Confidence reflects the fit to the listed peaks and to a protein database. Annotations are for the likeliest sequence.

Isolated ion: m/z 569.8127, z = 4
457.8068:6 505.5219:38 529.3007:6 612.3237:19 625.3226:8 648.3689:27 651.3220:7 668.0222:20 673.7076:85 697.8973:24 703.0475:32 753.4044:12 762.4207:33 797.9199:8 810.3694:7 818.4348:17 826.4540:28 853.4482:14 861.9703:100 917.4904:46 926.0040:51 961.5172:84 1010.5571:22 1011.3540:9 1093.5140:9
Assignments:
457.81	y7²⁺
648.37	y10²⁺
697.90	y11²⁺
762.42	y12²⁺
826.45	y13²⁺
861.97	y14²⁺
926.00	y15²⁺
961.52	y16²⁺
673.71	y17³⁺
625.32	b7
753.40	y12-H2O²⁺
853.45	y14-NH3²⁺
917.49	y15-NH3²⁺
Putative IDs:
- VASPAQAQEVHDELRKWLAK | highly likely
Modifications: none
Matched intensity: 73%
Bonds covered: 9 of 19
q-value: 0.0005
Species: Arabidopsis thaliana
Order not shown by the fragments: V1-S3, H11-E13, L14-K20

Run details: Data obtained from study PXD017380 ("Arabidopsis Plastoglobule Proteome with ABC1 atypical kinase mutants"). The biological material was derived from Arabidopsis thaliana. Sample details: strain: Col-0; time: 2.5 weeks growth; medium: soil, 16 hour photoperiod. Protease for the digest: trypsin. Mass spectrometer: Q Exactive.